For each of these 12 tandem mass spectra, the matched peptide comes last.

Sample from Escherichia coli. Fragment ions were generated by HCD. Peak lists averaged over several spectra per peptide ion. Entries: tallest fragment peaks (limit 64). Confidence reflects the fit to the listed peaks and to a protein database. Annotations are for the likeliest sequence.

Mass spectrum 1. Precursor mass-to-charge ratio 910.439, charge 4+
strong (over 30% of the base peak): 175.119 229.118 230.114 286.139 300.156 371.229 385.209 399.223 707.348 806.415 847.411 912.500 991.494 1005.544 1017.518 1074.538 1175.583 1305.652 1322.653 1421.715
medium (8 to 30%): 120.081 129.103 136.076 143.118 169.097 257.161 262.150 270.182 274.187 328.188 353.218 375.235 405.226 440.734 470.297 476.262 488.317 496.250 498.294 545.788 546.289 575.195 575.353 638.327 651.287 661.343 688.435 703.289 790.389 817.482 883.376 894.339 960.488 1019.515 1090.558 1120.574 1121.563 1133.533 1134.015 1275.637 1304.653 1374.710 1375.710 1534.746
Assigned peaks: 175.119 = y1 +R; 262.150 = y2 +S; 375.235 = y3 +L; 488.317 = y4 +L; 575.353 = y5 +S; 688.435 = y6 +L; 817.482 = y7 +E; 1005.544 = y9 +GM; 1120.574 = y10 +D; 1305.652 = y12 +GQ; 1534.746 = y14 +TQ; 707.348 = b7; 806.415 = b8 +V; 991.494 = b10 +GQ; 496.250 = b10²⁺; 1090.558 = b11 +V; 545.788 = b11²⁺; 1275.637 = b14 +AGG; 638.327 = b14²⁺; 1374.710 = b15 +V; 575.195 = internal-PAMC[Carbamidomethyl]D; 546.289 = b11²⁺ M+1; 1121.563 = y10 M+1; 1375.710 = b15 M+1
Sequence: ALHEANAVGQVAGGVPAMC[Carbamidomethyl]DGVTQGQDGMELSLLSR, 0.90
PTMs: carbamidomethylation on C19 | Calculated monoisotopic mass: 3637.7287 Da | Matched intensity: 31% | Order not shown by the fragments: A1-A7, G9-Q10, A12-G14, P16-V22, T23-Q24, G25-Q26, G28-M29

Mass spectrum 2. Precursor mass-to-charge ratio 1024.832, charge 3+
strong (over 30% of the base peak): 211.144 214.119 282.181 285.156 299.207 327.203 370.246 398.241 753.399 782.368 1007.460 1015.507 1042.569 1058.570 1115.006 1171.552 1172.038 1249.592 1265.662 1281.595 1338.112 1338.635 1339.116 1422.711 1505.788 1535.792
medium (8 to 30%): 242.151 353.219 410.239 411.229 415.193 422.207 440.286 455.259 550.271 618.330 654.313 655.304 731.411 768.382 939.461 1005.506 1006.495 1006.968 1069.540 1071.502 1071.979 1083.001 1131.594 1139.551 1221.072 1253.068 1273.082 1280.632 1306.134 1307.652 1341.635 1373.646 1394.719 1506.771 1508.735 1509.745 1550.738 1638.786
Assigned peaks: 422.207 = y4; 1550.738 = y13; 1006.968 = y17²⁺; 1071.502 = y18²⁺ +E; 1115.006 = y19²⁺ +S; 1171.552 = y20²⁺ +L; 1253.068 = y21²⁺ +Y; 1281.595 = y22²⁺ +G; 1338.112 = y23²⁺ +L; 1373.646 = y24²⁺ +A; 214.119 = b3 +AAA; 327.203 = b4 +L; 398.241 = b5 +A; 731.411 = b8 +LGY; 1131.594 = b12; 1083.001 = y19-CH4SO²⁺; 1139.551 = y20-CH4SO²⁺; 1221.072 = y21-CH4SO²⁺; 1249.592 = y22-CH4SO²⁺; 1273.082 = y22-NH3²⁺; 1306.134 = y23-CH4SO²⁺; 1341.635 = y24-CH4SO²⁺; 1042.569 = b11-H2O; 299.207 = a4; 370.246 = a5; 242.151 = internal-ALG; 1007.460 = y17²⁺ M+1; 1172.038 = y20²⁺ M+1; 1338.635 = y23²⁺ M+1; 1339.116 = y23²⁺ M+2
Sequence: AAALALGYLSEAEFDSWVRPEQM[Oxidation]VGSMK, 0.85
PTMs: oxidation on M23 | Calculated monoisotopic mass: 3071.4732 Da | Matched intensity: 54% | Order not shown by the fragments: E13-D15, S16-V24, G25-K28

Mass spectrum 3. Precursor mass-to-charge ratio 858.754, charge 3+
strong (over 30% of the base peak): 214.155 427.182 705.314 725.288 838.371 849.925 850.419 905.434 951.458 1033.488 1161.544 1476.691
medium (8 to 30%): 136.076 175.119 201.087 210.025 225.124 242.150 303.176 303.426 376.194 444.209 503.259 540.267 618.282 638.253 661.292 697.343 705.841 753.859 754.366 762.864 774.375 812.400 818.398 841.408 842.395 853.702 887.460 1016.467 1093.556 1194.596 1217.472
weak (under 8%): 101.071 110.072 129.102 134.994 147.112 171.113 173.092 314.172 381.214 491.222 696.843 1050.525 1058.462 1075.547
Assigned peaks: 175.119 = y1 +R; 376.194 = y3 +NS; 491.222 = y4 +D; 638.253 = y5 +M[Oxidation]; 725.288 = y6 +S; 838.371 = y7 +L; 951.458 = y8 +I; 1050.525 = y9 +V; 201.087 = b2 +AE; 314.172 = b3 +I; 1093.556 = b10; 1194.596 = b11 +T; 705.841 = b13²⁺ +DT; 762.864 = b14²⁺ +N; 812.400 = b15²⁺ +V; 661.292 = y6-CH4SO; 774.375 = y7-CH4SO; 887.460 = y8-CH4SO; 1033.488 = y9-NH3; 1075.547 = b10-H2O; 696.843 = b13-H2O²⁺; 697.343 = b13-NH3²⁺; 753.859 = b14-H2O²⁺; 754.366 = b14-NH3²⁺; 173.092 = a2; 101.071 = immonium Q; 110.072 = immonium H
Sequence: AEISQIHQSVTDTNVILSM[Oxidation]DNSR, 0.99
PTMs: oxidation on M19 | Calculated monoisotopic mass: 2573.2391 Da | Matched intensity: 38% | Order not shown by the fragments: A1-E2, S4-V10, D12-T13, N21-S22

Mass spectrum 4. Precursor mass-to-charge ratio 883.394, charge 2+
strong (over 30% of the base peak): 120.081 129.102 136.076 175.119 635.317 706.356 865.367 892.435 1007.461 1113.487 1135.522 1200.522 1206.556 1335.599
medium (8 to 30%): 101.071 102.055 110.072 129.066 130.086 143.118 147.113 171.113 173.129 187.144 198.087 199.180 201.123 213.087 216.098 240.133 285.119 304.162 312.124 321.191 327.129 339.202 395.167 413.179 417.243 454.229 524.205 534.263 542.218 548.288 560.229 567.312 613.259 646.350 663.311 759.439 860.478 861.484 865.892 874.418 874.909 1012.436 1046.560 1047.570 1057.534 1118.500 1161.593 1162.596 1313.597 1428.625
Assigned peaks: 175.119 = y1 +R; 304.162 = y2 +E; 417.243 = y3 +L; 548.288 = y4 +M; 635.317 = y5 +S; 706.356 = y6 +A; 892.435 = y7 +W; 1007.461 = y8 +D; 1135.522 = y9 +Q; 1206.556 = y10 +A; 1335.599 = y11 +E; 129.066 = b2 +AG; 216.098 = b3 +S; 560.229 = b7; 1118.500 = y9-NH3; 198.087 = b3-H2O; 413.179 = b6-H2O; 542.218 = b7-H2O; 613.259 = b8-H2O; 101.071 = a2; 102.055 = immonium E
Sequence: AGSGGTEAQDWASMLER, 0.99
PTMs: none | Calculated monoisotopic mass: 1764.7737 Da | Matched intensity: 43% | Order not shown by the fragments: A1-G2, G4-T6

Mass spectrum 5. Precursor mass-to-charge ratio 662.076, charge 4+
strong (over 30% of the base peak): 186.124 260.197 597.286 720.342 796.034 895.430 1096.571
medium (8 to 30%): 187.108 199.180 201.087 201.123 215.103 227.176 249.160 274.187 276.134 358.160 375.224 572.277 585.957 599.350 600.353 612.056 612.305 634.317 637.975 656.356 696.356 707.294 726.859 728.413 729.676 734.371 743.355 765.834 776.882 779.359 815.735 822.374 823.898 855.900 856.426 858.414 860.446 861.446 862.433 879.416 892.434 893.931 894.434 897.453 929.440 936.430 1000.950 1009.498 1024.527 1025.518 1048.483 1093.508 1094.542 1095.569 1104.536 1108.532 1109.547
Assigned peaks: 260.197 = y2 +LK; 375.224 = y3 +D; 734.371 = y6 +MLD; 862.433 = y7 +Q; 597.286 = y10²⁺ +HGH; 895.430 = y15²⁺; 815.735 = y21³⁺; 612.056 = y21⁴⁺; 201.087 = b2 +AE; 743.355 = b7; 726.859 = b13²⁺; 823.898 = b15²⁺ +HG; 892.434 = b16²⁺ +H; 637.975 = b17³⁺ +Q; 796.034 = b21³⁺; 612.305 = b11-NH3²⁺; 358.160 = internal-EDL
Sequence: AEGKEDLIPMRPDHGHQMLDDLK, 0.90
PTMs: none | Calculated monoisotopic mass: 2644.2738 Da | Matched intensity: 36% | Order not shown by the fragments: A1-E2, G3-L7, P9-D13, H14-G15, M18-D20, L22-K23

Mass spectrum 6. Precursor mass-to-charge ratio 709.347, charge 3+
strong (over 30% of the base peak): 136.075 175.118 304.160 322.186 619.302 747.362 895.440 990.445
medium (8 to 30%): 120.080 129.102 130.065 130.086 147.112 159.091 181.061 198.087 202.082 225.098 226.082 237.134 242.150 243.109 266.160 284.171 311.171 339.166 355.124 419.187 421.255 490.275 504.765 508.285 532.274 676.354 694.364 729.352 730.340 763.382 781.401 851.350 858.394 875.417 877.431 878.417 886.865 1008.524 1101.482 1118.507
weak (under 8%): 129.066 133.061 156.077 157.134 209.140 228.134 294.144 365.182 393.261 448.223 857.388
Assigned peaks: 175.118 = y1 +R; 304.160 = y2 +E; 419.187 = y3 +D; 532.274 = y4 +I; 619.302 = y5 +S; 747.362 = y6 +Q; 875.417 = y7 +Q; 990.445 = y8 +D; 1118.507 = y9 +Q; 322.186 = b3 +ALH; 421.255 = b4 +V; 508.285 = b5 +S; 694.364 = b6 +W; 781.401 = b7 +S; 895.440 = b8 +N; 448.223 = b8²⁺; 1008.524 = b9 +L; 504.765 = b9²⁺; 729.352 = y6-H2O; 730.340 = y6-NH3; 365.182 = y6-H2O²⁺; 858.394 = y7-NH3; 1101.482 = y9-NH3; 490.275 = b5-H2O; 676.354 = b6-H2O; 763.382 = b7-H2O; 877.431 = b8-H2O; 878.417 = b8-NH3; 157.134 = a2; 393.261 = a4; 202.082 = internal-SN; 209.140 = internal-HV-CO; 228.134 = internal-NL; 237.134 = internal-HV; 242.150 = internal-LQ; 159.091 = immonium W
Sequence: ALHVSWSNLQDQQSIDER, 0.99
PTMs: none | Calculated monoisotopic mass: 2125.0188 Da | Matched intensity: 75% | Order not shown by the fragments: A1-H3

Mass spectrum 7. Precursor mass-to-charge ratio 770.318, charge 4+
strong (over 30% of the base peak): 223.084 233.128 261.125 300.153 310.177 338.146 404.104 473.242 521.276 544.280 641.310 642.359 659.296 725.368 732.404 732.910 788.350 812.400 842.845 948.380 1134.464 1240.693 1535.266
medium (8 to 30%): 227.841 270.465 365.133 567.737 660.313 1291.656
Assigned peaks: 310.177 = y2 +YK; 473.242 = y3 +Y; 544.280 = y4 +A; 659.296 = y5 +D; 788.350 = y6 +E; 948.380 = y7 +C[Carbamidomethyl]; 1134.464 = y8 +W; 567.737 = y8²⁺; 338.146 = b3 +AHE; 842.845 = b14²⁺; 233.128 = internal-PY-CO; 261.125 = internal-PY
Sequence: AHEYGFNFHTMYGEPYWC[Carbamidomethyl]EDAYYK, 0.90
PTMs: carbamidomethylation on C18 | Calculated monoisotopic mass: 3077.2425 Da | Matched intensity: 56% | Order not shown by the fragments: A1-E3, Y4-E14, P15-Y16, Y23-K24

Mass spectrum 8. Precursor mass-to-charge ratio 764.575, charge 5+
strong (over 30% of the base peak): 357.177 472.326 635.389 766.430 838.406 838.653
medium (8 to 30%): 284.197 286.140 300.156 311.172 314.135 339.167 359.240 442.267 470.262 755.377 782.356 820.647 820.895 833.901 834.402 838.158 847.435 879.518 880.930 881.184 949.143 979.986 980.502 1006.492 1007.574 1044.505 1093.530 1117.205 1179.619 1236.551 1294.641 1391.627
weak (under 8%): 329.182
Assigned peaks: 359.240 = y3 +IAR; 472.326 = y4 +I; 635.389 = y5 +Y; 766.430 = y6 +M; 879.518 = y7 +I; 1007.574 = y8 +Q; 1179.619 = y10 +GD; 1294.641 = y11 +D; 979.986 = y17²⁺; 1044.505 = y28³⁺; 1093.530 = y29³⁺ +F; 1117.205 = y30³⁺ +A; 300.156 = b3 +ADL; 357.177 = b4 +G; 470.262 = b5 +I; 339.167 = b4-H2O; 329.182 = a4; 442.267 = a5; 284.197 = internal-LGI; 286.140 = internal-DLG; 980.502 = y17²⁺ M+1
Sequence: ADLGIAFDGDGDRVIMVDHEGNKVDGDQIMYIIAR, 0.90
PTMs: none | Calculated monoisotopic mass: 3817.8404 Da | Matched intensity: 67% | Order not shown by the fragments: A1-L3, D8-D18, H19-V24, G26-D27, I33-R35

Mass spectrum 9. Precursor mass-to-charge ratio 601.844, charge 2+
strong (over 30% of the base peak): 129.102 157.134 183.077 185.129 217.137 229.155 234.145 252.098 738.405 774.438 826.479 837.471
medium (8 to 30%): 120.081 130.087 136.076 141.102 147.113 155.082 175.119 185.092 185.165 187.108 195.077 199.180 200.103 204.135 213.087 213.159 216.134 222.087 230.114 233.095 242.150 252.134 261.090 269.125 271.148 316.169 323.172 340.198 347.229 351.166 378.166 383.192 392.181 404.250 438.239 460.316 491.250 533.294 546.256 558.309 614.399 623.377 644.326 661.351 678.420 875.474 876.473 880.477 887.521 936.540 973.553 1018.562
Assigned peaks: 147.113 = y1 +K; 204.135 = y2 +G; 404.250 = y4 +SI; 533.294 = y5 +E; 661.351 = y6 +Q; 774.438 = y7 +L; 887.521 = y8 +L; 1018.562 = y9 +M; 185.129 = b2 +AL; 316.169 = b3 +M; 129.102 = y1-H2O; 130.087 = y1-NH3; 187.108 = y2-NH3; 644.326 = y6-NH3; 157.134 = a2
Sequence: ALMLLQESIGK, 0.99
PTMs: none | Calculated monoisotopic mass: 1201.6740 Da | Matched intensity: 27% | Order not shown by the fragments: A1-L2, S8-I9

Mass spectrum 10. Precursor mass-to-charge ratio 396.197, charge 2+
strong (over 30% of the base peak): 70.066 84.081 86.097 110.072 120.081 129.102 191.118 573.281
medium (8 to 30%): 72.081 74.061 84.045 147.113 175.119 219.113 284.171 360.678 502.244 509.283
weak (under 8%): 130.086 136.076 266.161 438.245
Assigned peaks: 147.113 = y1 +K; 284.171 = y2 +H; 502.244 = y4 +AM[Oxidation]; 573.281 = y5 +A; 360.678 = y6²⁺ +F; 219.113 = b2 +AF; 129.102 = y1-H2O; 130.086 = y1-NH3; 266.161 = y2-H2O; 438.245 = y4-CH4SO; 509.283 = y5-CH4SO; 191.118 = a2; 84.081 = immonium K-NH3; 110.072 = immonium H; 120.081 = immonium F
Sequence: AFAAM[Oxidation]HK, 0.99
PTMs: oxidation on M5 | Calculated monoisotopic mass: 790.3796 Da | Matched intensity: 78% | Order not shown by the fragments: A4-M5

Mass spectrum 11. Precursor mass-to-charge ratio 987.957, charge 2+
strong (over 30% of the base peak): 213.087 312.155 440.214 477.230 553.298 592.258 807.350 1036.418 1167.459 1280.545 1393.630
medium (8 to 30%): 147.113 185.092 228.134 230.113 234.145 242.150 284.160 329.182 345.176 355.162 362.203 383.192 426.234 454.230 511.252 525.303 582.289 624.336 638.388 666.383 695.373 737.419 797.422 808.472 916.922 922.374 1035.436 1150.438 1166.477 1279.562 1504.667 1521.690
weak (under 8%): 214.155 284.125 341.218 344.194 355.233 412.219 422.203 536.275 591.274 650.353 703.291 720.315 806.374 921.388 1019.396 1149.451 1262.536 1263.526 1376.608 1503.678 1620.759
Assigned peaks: 147.113 = y1 +K; 234.145 = y2 +S; 362.203 = y3 +Q; 477.230 = y4 +D; 592.258 = y5 +N[Deamidated]; 720.315 = y6 +Q; 807.350 = y7 +S; 922.374 = y8 +D; 1036.418 = y9 +N; 1167.459 = y10 +M; 1280.545 = y11 +L; 1393.630 = y12 +L; 1521.690 = y13 +Q; 1620.759 = y14 +V; 916.922 = y16²⁺ +PD; 355.162 = b4; 454.230 = b5 +V; 582.289 = b6 +Q; 695.373 = b7 +L; 344.194 = y3-H2O; 345.176 = y3-NH3; 703.291 = y6-NH3; 1019.396 = y9-NH3; 1149.451 = y10-H2O; 1150.438 = y10-NH3; 1262.536 = y11-H2O; 1263.526 = y11-NH3; 1376.608 = y12-NH3; 1503.678 = y13-H2O; 1504.667 = y13-NH3; 426.234 = a5; 185.092 = internal-PD-CO; 213.087 = internal-PD; 214.155 = internal-QL-CO; 228.134 = internal-VQ; 242.150 = internal-QL; 284.125 = internal-APD; 312.155 = internal-PDV; 341.218 = internal-VQL; 355.233 = internal-QLL; 383.192 = internal-APDV; 440.214 = internal-PDVQ; 553.298 = internal-PDVQL; 666.383 = internal-PDVQLL
Sequence: AAPDVQLLMNDSQN[Deamidated]DQSK, 0.99
PTMs: deamidation on N14 | Calculated monoisotopic mass: 1973.9000 Da | Matched intensity: 84% | Order not shown by the fragments: P3-D4

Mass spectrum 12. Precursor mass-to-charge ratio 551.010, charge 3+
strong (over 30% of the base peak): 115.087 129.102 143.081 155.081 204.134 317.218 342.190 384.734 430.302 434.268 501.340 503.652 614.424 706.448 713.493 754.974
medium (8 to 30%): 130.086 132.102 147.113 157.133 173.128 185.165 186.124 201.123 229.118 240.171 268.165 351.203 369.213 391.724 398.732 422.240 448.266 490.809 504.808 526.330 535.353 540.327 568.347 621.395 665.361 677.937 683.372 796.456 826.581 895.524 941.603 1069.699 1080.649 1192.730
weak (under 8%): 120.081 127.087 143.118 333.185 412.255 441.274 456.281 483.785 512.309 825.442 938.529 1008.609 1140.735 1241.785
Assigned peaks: 147.113 = y1 +K; 204.134 = y2 +G; 317.218 = y3 +I; 430.302 = y4 +I; 501.340 = y5 +A; 614.424 = y6 +L; 713.493 = y7 +V; 826.581 = y8 +I; 941.603 = y9 +D; 1069.699 = y10 +K; 535.353 = y10²⁺; 1140.735 = y11 +A; 1241.785 = y12 +T; 621.395 = y12²⁺; 677.937 = y13²⁺ +I; 706.448 = y14²⁺ +G; 754.974 = y15²⁺ +P; 503.652 = y15³⁺; 143.081 = b2 +AA; 825.442 = b9; 938.529 = b10 +I; 129.102 = y1-H2O; 130.086 = y1-NH3; 186.124 = y2-H2O; 115.087 = a2; 127.087 = internal-PG-CO; 155.081 = internal-PG; 201.123 = internal-DI-CO; 229.118 = internal-DI; 268.165 = internal-PGI; 369.213 = internal-PGIT; 441.274 = internal-DIVL; 456.281 = internal-KDIV; 568.347 = internal-PGITAK
Sequence: AAPGITAKDIVLAIIGK, 0.99
PTMs: none | Calculated monoisotopic mass: 1650.0080 Da | Matched intensity: 70% | Order not shown by the fragments: none